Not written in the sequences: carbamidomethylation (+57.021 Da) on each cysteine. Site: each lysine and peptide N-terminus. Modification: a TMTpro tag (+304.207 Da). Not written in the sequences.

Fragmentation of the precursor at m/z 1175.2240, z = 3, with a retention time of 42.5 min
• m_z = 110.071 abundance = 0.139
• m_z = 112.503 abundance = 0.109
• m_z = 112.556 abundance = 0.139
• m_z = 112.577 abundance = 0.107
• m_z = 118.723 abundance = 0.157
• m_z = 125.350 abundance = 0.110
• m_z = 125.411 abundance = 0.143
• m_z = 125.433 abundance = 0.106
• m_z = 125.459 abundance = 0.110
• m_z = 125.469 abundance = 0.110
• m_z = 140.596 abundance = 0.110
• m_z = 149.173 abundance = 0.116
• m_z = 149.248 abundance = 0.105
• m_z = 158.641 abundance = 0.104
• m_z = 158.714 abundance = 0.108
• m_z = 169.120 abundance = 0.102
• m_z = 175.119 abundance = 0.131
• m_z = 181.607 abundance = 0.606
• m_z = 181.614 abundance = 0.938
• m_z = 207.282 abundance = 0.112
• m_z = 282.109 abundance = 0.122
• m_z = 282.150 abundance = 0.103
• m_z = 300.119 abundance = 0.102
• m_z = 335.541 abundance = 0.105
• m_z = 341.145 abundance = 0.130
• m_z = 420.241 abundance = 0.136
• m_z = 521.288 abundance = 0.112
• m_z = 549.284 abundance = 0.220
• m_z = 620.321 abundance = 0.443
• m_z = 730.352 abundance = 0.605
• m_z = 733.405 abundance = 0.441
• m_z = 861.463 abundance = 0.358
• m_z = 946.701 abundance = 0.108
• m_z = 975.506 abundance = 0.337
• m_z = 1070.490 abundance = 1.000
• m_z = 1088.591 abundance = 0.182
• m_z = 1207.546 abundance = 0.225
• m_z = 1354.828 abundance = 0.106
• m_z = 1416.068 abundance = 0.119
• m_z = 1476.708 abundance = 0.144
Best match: DEALQNISADDLPDSASQAAHPQDSAFSYR
How sure: 90%
Mods: only the fixed ones
Chemical formula: C143[13C]7H228N40[15N]2O56
Mass error: +1.2 ppm
From protein: GTPase-activating protein and VPS9 domain-containing protein 1 (GAPVD1, Q14C86)
Residues: 1089-1118
Species: Homo sapiens
Neutral mass: 3522.650 Da
Order taken from the database: S8-D11, L12-A20, P22-D24, S25-Y29
Marked peaks: 1070.490 -> y9; 730.352 -> y6; 620.321 -> b3; 733.405 -> b4; 861.463 -> b5; 975.506 -> b6; 1207.546 -> y10; 549.284 -> b2; 1088.591 -> b7; 1476.708 -> b11; 110.071 -> Imm-H; 420.241 -> b1; 175.119 -> y1; 341.145 -> int PQD; 282.109 -> int PDS-18; 521.288 -> a2; 300.119 -> int PDS

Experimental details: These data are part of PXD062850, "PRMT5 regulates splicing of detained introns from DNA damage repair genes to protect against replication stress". Species: Homo sapiens. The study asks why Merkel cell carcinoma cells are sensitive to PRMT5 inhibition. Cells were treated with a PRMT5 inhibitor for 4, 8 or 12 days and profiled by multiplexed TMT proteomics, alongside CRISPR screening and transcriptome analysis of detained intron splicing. The sample: material: Merkel cell carcinoma cells. Protein cleavage by trypsin. Acquired on Orbitrap Eclipse with HCD.